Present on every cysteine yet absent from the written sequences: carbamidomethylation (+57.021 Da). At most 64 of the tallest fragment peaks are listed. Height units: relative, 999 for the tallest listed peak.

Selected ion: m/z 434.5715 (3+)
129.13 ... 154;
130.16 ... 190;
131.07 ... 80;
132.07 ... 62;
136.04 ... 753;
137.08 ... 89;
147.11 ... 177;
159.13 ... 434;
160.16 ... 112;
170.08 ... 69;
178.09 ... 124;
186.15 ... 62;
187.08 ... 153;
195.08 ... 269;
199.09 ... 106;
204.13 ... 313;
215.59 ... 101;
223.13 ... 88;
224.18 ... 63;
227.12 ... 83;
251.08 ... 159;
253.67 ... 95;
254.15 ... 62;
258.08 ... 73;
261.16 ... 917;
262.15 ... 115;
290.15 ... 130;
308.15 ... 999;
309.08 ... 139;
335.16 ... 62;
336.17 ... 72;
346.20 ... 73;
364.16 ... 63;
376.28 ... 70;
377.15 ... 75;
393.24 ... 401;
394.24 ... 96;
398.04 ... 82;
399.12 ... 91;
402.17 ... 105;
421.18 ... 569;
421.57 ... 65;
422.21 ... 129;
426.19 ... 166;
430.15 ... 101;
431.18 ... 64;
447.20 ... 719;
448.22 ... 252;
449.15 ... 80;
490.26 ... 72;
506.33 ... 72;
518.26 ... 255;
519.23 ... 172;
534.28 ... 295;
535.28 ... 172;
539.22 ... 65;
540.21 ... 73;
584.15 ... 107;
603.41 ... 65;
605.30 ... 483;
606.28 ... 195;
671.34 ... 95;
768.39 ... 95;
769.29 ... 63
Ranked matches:
#1 LGHLIYSAWGGK	0.99
Modifications: none
Theoretical neutral mass: 1300.6928 Da
Precursor error: -0.1 ppm
Explained intensity: 61%
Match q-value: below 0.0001
Protein match: DUF1838 domain-containing protein (Tery_1992, Q113T1)
Position in protein: 198-209
Taxon: Trichodesmium erythraeum
Measured neutral mass: 1300.693 Da
Explained peaks:
* 129.13 = y1-H2O
* 136.04 = immonium Y
* 147.11 = y1
* 159.13 = immonium W
* 186.15 = y2-H2O
* 187.08 = y2-NH3
* 204.13 = y2
* 261.16 = y3
* 290.15 = b3-H2O
* 308.15 = b3
* 421.18 = b4
* 430.15 = y4-NH3
* 447.20 = y4
* 448.22 = y4 M+1
* 506.33 = a5
* 518.26 = y5
* 534.28 = b5
* 605.30 = y6
* 606.28 = y6 M+1
* 768.39 = y7

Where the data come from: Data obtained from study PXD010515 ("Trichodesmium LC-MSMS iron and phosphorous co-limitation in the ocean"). The analysed material came from Trichodesmium erythraeum IMS101. Experimental condition: strain: IMS101. Enzyme used for proteolysis: trypsin. Spectrometer: Orbitrap Fusion. Expect fragment mass errors of up to 0.5 m/z.